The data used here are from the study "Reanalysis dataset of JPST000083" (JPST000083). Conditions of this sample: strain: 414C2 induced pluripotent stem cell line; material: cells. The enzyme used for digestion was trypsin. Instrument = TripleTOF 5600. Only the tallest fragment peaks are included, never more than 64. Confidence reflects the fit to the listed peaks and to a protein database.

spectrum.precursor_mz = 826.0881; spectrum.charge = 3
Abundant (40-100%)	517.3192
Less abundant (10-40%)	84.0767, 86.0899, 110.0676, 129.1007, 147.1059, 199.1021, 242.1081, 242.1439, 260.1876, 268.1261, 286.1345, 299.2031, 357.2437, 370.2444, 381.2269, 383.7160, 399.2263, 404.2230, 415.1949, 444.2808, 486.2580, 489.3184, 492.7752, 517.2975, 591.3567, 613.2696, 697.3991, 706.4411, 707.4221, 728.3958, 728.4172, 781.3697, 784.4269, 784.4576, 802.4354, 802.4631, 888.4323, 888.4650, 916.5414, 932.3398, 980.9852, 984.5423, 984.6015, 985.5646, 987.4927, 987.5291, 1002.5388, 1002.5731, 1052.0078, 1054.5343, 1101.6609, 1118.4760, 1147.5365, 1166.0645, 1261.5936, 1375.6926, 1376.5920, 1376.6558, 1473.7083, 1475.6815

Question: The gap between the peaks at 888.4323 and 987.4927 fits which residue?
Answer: Difference 99.0604, in line with valine (V) (residue mass 99.0684).

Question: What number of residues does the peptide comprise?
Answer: 22 amino acid residues.

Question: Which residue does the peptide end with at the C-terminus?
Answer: K, lysine.

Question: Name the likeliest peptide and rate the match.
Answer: KGIAFPTSISVNNC[+57.0215]VC[+57.0215]HFSPLK (near certain)

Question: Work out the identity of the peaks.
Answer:
* 129.10 = y_1-H2O
* 299.20 = b_3
* 357.24 = y_3
* 370.24 = b_4
* 399.23 = PTSI internal
* 415.19 = SVNN internal
* 444.28 = y_4
* 486.26 = PTSIS internal
* 489.32 = a_5
* 492.78 = b_10-H2O^2
* 517.32 = b_5
* 591.36 = y_5
* 697.40 = b_7-H2O
* 728.42 = y_6
* 781.37 = y_13^2
* 784.43 = b_8-H2O
* 802.44 = b_8
* 888.43 = y_7
* 984.54 = b_10-H2O
* 987.49 = y_8
* 1002.57 = b_10
* 1052.01 = b_19-NH3^2
* 1147.54 = y_9
* 1166.06 = y_21-NH3^2
* 1261.59 = y_10